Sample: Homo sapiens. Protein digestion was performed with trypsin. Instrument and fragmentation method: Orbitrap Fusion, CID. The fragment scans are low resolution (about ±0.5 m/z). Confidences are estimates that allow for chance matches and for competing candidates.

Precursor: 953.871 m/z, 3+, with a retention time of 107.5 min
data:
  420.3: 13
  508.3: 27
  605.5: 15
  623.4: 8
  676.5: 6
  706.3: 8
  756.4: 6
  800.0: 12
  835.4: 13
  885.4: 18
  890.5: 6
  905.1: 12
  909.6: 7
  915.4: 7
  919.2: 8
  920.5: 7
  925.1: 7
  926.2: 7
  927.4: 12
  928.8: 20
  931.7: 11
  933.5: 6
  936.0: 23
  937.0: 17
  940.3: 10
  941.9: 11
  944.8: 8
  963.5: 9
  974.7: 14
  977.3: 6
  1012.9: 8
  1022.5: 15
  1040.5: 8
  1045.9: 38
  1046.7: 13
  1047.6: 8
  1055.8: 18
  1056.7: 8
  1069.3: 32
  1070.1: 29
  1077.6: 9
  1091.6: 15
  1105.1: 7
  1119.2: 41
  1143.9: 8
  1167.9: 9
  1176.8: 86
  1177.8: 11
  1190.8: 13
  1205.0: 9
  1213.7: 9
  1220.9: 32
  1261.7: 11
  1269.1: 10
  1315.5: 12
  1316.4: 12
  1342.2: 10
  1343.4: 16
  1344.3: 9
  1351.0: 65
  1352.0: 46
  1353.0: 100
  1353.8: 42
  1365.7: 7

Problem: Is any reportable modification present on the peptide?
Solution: Yes, report a TMTpro tag on the N-terminus, a TMTpro tag on K16 and a TMTpro tag on K19.

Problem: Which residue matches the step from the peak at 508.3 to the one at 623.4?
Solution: A residue mass of 115.0, that of aspartate (D), matches the observed gap of 115.1.

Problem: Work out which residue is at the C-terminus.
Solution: Lysine, i.e. K.

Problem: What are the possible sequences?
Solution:
1) [TMTpro]-DGTQQEGAVASTELLK[TMTpro]DGK[TMTpro] | 99%

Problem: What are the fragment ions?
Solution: [(508.3, "y2"), (623.4, "y3"), (1055.8, "y4"), (800.0, "y9^2"), (885.4, "y11^2"), (920.5, "y12^2"), (1077.6, "y15^2"), (1220.9, "y18^2"), (420.3, "b1"), (963.5, "b6"), (1091.6, "b8"), (1190.8, "b9"), (1261.7, "b10"), (1119.2, "b16^2"), (1176.8, "b17^2"), (605.5, "y3-H2O"), (940.3, "y13-H2O^2"), (1167.9, "b17-H2O^2"), (706.3, "b4 or y7^2"), (1056.7, "y4 iso1")]

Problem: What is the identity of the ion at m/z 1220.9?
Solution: m/z 1220.9: y18^2, the last 18 residues (GTQQEGAVASTELLKDGK), charge 2+.

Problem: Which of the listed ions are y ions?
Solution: y2, y3, y4, y9, y11, y12, y15 and y18.

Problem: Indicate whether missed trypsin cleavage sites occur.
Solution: The missed-cleavage count is 1, with no cut after K16.